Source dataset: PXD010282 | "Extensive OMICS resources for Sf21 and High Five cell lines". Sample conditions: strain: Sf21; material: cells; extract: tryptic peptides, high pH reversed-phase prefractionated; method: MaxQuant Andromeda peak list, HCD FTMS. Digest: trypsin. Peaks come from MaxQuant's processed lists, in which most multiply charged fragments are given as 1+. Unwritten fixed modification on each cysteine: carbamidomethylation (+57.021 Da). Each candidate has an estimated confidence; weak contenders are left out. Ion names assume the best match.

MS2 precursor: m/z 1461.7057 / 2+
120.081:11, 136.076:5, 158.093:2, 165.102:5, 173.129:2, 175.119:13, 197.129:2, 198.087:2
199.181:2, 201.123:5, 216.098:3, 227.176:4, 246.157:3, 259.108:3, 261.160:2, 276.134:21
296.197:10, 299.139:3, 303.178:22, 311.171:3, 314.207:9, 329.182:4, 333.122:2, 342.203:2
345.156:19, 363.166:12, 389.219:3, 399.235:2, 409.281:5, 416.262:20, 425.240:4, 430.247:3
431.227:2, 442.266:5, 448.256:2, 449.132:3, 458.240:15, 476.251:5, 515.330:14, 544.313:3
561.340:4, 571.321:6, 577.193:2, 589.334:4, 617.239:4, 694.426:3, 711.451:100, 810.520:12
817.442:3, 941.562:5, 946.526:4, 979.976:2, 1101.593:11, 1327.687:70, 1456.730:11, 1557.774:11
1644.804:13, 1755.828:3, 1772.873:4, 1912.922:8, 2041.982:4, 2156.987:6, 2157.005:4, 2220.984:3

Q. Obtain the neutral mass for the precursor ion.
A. 2921.397 Da = 2 × (m/z − 1.00728).

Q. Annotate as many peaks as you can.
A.
711.451	y(7)
1327.687	y(12)
303.178	y(3)
276.134	b(2)
416.262	y(4)
345.156	b(3)-H2O
458.240	b(4)-H2O
515.330	y(5)
175.119	y(1)
1644.804	y(15)
810.520	y(8)
363.166	b(3)
1557.774	y(14)
120.081	imm. F
1456.730	y(13)
1101.593	y(10)
296.197	VPV internal
314.207	SIL internal
1912.922	y(18)-CH4SO
571.321	b(5)-H2O
2156.987	y(20)-CH4SO
201.123	SI internal
442.266	QSIL internal
476.251	b(4)
409.281	PVVL internal
941.562	y(9)
1772.873	y(16)
227.176	IL internal
617.239	PECMV internal
589.334	b(5)
561.340	a(5)
329.182	QSI internal
246.157	y(2)
259.108	b(2)-NH3
311.171	QSI-H2O internal
2220.984	y(20)
817.442	b(7)
1755.828	y(16)-NH3
694.426	y(7)-NH3
216.098	QS internal
449.132	DEGM(+15.99) internal
448.256	a(4)
333.122	GM(+15.99)Q internal
173.129	SI-CO internal
199.181	IL-CO internal
399.235	y(4)-NH3
198.087	QS-H2O internal
197.129	VP internal
342.203	LID internal
158.093	y(1)-NH3

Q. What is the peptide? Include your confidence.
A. FQSILIDEGM(+15.99)QSTEPECMVPVVLGAR (confidence 0.99)

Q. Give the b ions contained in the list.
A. b2, b3, b4, b5 and b7.

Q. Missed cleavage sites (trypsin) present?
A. Missed sites: 0.

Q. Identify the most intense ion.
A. The peak at m/z 711.451 belongs to y(7), i.e. the last 7 residues (PVVLGAR), charge 1+.

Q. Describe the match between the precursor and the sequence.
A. m/z calculated: 1461.7059. Resulting error: -0.2 ppm.